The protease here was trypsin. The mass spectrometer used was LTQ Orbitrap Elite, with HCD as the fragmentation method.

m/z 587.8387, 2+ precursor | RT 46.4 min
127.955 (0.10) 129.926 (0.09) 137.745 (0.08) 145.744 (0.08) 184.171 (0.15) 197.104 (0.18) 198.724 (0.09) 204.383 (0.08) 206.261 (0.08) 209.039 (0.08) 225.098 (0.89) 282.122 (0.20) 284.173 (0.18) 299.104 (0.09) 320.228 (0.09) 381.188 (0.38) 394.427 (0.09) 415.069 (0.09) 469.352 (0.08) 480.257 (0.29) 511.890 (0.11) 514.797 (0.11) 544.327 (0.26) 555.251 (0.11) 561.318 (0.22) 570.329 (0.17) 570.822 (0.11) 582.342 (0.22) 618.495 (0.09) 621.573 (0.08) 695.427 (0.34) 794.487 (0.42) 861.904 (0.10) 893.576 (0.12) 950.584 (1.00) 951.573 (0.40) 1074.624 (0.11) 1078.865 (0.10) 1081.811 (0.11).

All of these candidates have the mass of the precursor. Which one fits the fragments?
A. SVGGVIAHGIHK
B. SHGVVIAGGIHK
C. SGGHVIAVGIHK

It is B, SHGVVIAGGIHK.

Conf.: 99%
Assigned peaks: 284.173 is y2, 582.342 is y6, 695.427 is y7, 794.487 is y8, 893.576 is y9, 950.584 is y10, 544.327 is y11²⁺, 225.098 is b2, 282.122 is b3, 381.188 is b4, 480.257 is b5, 514.797 is b11²⁺, 197.104 is a2